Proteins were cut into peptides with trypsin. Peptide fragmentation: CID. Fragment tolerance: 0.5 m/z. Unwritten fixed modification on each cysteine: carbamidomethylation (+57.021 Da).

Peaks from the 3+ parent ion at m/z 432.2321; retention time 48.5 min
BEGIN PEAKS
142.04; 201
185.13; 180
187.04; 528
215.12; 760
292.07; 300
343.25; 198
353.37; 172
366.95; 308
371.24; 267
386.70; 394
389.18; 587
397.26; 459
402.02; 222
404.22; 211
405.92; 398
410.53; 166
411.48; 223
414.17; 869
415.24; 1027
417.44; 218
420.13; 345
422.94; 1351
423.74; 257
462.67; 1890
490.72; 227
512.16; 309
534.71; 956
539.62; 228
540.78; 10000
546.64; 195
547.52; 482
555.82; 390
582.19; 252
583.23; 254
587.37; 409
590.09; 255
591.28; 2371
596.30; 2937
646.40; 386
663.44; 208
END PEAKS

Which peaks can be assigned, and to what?
185.13	y1
583.23	y5
462.67	y8 2+
540.78	y10 2+
591.28	y11 2+
215.12	b2
371.24	b4
555.82	b11 2+
187.04	a2

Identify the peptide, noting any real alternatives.
LTGVFGHPVSDR(+10.01)
How sure: 99%

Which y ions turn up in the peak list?
y1, y5, y8, y10 and y11.

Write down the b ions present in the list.
b2, b4 and b11.